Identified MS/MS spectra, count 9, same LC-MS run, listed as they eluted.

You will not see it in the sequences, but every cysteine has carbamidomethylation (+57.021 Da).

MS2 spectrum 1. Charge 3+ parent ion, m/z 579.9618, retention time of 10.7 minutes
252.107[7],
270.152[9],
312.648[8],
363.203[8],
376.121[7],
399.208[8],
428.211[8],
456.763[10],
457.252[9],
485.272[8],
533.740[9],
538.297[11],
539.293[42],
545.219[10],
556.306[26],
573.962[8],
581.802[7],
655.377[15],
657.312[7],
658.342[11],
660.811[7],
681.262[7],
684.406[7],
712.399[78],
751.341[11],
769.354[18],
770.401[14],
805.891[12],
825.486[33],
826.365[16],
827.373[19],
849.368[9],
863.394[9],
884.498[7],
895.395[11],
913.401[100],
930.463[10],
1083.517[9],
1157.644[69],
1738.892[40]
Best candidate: KAGAEVVGISGDDPASHK [90%]
Calculated monoisotopic mass: 1736.8693 Da | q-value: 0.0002 | Residues whose order the peaks leave open: K1-V6, P14-K18
Interpreted peaks: 270.152 = y5^2; 456.763 = b10^2; 485.272 = b11^2; 533.740 = y11-17^2; 538.297 = b6-18; 539.293 = y5; 556.306 = b6; 573.962 = prec-18^3; 655.377 = b7; 684.406 = a8; 712.399 = b8; 751.341 = y7-18; 769.354 = y7; 825.486 = b9; 826.365 = y8; 895.395 = y9-18; 913.401 = y9; 1083.517 = y11

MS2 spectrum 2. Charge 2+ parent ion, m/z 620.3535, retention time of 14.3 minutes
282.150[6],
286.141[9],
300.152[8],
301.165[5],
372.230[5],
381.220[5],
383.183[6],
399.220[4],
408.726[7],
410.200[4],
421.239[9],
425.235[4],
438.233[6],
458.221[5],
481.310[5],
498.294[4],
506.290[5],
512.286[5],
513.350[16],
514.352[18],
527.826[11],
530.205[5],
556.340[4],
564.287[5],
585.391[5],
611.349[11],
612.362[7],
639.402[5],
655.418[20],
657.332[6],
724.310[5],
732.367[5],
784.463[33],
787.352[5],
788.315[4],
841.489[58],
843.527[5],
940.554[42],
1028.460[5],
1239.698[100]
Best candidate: EGIVGEAAPLKR [90%]
Calculated monoisotopic mass: 1238.6983 Da | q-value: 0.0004 | Residues whose order the peaks leave open: E1-I3, P9-R12
Interpreted peaks: 282.150 = b3-18; 300.152 = b3; 381.220 = b4-18; 399.220 = b4; 421.239 = y8^2; 438.233 = b5-18; 513.350 = y4; 611.349 = prec-18^2; 655.418 = y6; 784.463 = y7; 841.489 = y8; 940.554 = y9; 1239.698 = prec

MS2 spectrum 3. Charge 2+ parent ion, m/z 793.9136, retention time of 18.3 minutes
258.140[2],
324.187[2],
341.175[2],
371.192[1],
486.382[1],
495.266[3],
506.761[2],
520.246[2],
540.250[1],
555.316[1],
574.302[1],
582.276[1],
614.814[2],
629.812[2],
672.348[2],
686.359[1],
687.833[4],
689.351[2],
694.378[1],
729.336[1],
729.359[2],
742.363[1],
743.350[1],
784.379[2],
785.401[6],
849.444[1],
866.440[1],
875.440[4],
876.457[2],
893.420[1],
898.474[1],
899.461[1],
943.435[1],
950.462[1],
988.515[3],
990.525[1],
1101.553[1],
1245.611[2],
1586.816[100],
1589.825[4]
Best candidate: LVEQELWQREEK [90%]
Calculated monoisotopic mass: 1585.8100 Da | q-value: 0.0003 | Residues whose order the peaks leave open: L1-V2, Q4-E5, Q8-K12
Interpreted peaks: 258.140 = y2-18; 324.187 = b3-18; 582.276 = b5-17; 687.833 = y10^2; 689.351 = y5; 694.378 = b6-18; 785.401 = prec-17^2; 875.440 = y6; 898.474 = b7; 988.515 = y7; 1245.611 = y9; 1586.816 = prec

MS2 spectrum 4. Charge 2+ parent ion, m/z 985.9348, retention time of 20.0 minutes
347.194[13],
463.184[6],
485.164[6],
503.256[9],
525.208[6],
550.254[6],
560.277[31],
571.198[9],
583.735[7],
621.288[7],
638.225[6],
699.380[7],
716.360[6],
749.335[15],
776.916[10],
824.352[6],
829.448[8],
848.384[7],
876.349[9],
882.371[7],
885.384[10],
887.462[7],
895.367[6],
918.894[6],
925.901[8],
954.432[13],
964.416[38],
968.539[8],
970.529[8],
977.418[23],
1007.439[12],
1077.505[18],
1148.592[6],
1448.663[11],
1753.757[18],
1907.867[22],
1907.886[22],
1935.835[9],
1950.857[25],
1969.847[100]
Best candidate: NSSSFENQLSQEASDAEK [90%]
Calculated monoisotopic mass: 1969.8501 Da | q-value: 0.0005 | Residues whose order the peaks leave open: N1-S2, S3-F5, E6-Q8, S10-Q11, E12-D15, A16-K18
Interpreted peaks: 347.194 = y3; 749.335 = y7; 876.349 = b8-18; 885.384 = y16^2; 964.416 = y9; 977.418 = prec-17^2; 1007.439 = b9; 1077.505 = y10; 1448.663 = y13

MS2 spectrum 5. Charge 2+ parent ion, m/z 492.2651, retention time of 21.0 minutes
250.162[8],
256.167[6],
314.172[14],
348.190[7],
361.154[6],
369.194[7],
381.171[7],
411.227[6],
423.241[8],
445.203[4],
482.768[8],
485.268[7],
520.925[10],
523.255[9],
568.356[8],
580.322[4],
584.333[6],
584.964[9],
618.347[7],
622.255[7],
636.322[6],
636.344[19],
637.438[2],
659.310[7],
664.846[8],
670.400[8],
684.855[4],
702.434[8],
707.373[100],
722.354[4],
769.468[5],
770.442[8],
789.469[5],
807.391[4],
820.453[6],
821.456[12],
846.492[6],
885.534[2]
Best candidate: YLALASSMK [99%]
Calculated monoisotopic mass: 982.5158 Da | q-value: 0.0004 | Residues whose order the peaks leave open: A5-K9
Interpreted peaks: 256.167 = int(ALA); 348.190 = b3; 523.255 = y5; 636.344 = y6; 707.373 = y7; 820.453 = y8

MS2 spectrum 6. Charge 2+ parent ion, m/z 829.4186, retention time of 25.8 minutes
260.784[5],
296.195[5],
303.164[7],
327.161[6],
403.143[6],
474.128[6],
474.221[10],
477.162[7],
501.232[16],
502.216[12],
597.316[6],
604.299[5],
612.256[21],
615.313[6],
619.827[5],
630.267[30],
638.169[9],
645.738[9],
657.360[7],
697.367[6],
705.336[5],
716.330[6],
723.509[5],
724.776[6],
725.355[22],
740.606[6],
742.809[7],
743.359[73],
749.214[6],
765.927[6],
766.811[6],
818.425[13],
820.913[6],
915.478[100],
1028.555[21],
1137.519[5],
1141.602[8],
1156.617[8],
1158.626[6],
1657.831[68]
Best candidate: ESGEVQIPITDDNIK [99%]
Calculated monoisotopic mass: 1656.8206 Da | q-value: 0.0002 | Residues whose order the peaks leave open: E1-E4, D11-K15
Interpreted peaks: 403.143 = b4; 474.221 = a5; 502.216 = b5; 604.299 = y5; 612.256 = b6-18; 619.827 = y11-17^2; 630.267 = b6; 705.336 = y6; 725.355 = b7-18; 743.359 = b7; 818.425 = y7; 820.913 = prec-17^2; 915.478 = y8; 1028.555 = y9; 1156.617 = y10; 1657.831 = prec

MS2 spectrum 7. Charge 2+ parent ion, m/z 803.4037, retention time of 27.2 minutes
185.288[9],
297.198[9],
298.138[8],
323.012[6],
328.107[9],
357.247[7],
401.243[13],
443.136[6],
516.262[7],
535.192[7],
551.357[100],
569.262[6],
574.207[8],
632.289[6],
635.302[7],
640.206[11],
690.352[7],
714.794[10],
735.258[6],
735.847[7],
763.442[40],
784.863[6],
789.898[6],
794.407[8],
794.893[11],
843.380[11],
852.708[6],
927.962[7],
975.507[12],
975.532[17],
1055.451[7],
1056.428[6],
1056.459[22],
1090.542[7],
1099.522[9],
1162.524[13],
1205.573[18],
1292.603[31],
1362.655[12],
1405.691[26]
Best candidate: SILSDDPDPDPPIPK [99%]
Calculated monoisotopic mass: 1604.7934 Da | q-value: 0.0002 | Residues whose order the peaks leave open: S1-I2, P7-D8, P9-D10, P14-K15
Interpreted peaks: 357.247 = y3; 401.243 = b4; 516.262 = b5; 551.357 = y5; 763.442 = y7; 794.407 = prec-18^2; 794.893 = prec-17^2; 843.380 = b8; 975.507 = y9; 1055.451 = b10; 1090.542 = y10; 1205.573 = y11; 1292.603 = y12; 1362.655 = b13; 1405.691 = y13

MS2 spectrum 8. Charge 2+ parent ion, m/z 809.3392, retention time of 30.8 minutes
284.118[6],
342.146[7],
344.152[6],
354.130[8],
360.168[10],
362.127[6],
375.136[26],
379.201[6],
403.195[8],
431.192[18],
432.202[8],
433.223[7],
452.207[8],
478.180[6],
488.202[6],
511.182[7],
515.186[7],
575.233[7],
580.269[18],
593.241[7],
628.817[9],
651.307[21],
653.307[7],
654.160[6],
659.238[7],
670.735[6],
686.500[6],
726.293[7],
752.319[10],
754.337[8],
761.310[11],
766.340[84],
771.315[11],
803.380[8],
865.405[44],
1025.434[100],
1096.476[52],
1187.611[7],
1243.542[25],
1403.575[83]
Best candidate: DVCFACVDAEEFR [99%]
Calculated monoisotopic mass: 1616.6599 Da | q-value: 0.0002 | Residues whose order the peaks leave open: D1-V2, E10-R13
Interpreted peaks: 375.136 = b3; 433.223 = y3-18; 575.233 = b5-18; 580.269 = y4; 593.241 = b5; 651.307 = y5; 766.340 = y6; 865.405 = y7; 1025.434 = y8; 1096.476 = y9; 1243.542 = y10; 1403.575 = y11

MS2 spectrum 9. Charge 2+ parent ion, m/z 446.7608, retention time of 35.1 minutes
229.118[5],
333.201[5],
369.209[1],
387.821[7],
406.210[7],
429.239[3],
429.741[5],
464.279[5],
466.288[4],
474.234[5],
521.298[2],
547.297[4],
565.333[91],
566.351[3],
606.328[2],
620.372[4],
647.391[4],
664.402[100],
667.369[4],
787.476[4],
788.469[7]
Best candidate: DLVTGFLK [90%]
Calculated monoisotopic mass: 891.5066 Da | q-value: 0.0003 | Residues whose order the peaks leave open: D1-L2, T4-K8
Interpreted peaks: 229.118 = b2; 565.333 = y5; 664.402 = y6

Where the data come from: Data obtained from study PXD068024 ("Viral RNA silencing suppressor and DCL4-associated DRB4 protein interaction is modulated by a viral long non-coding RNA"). The sample originates from Nicotiana benthamiana. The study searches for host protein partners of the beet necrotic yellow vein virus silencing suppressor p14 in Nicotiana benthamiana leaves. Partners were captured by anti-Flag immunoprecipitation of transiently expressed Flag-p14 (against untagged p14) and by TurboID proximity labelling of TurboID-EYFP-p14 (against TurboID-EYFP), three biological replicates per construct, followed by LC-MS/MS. Sample details: material: leaf; treatment: TurboID-EYFP-p14 (bait); extract: streptavidin enrichment of biotinylated proteins; dose: 200 µM biotin; time: 40 h post-infiltration plus 6 h biotin; method: timsTOF Pro 2, DDA. Digestion enzyme: trypsin.